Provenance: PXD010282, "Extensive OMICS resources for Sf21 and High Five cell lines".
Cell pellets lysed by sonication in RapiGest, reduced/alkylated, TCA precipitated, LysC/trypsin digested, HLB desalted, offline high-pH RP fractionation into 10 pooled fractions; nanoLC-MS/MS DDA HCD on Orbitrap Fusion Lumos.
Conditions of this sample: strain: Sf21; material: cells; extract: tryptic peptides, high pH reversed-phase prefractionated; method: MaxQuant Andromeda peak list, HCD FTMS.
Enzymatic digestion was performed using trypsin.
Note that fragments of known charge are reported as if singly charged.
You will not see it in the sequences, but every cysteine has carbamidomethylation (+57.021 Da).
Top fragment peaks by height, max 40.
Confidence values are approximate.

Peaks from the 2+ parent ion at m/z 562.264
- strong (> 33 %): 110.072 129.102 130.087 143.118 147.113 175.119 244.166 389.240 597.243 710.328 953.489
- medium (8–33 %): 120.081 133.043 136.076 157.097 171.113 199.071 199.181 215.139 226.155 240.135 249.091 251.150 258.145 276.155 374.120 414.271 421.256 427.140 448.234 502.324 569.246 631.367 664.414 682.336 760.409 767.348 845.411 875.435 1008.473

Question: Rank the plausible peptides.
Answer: M(ox)TDEEILEK
Confidence: very high, 99%
Could also be: none found

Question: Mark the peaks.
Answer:
- 129.102: y1-18
- 130.087: y1-17
- 147.113: y1
- 249.091: b2
- 258.145: y2-18
- 276.155: y2
- 374.120: internal-DEE
- 389.240: y3
- 502.324: y4
- 631.367: y5
- 760.409: y6
- 875.435: y7

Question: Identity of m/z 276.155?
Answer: The signal at m/z 276.155 corresponds to y2, namely the last 2 residues (EK), charge 1+.

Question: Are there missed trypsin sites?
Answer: No missed sites.

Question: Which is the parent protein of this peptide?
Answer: non-specific serine/threonine protein kinase (LOC118262202, A0A9R0CU19, Spodoptera frugiperda), residues 293 to 301; the same sequence is also encoded elsewhere (other genes: 2).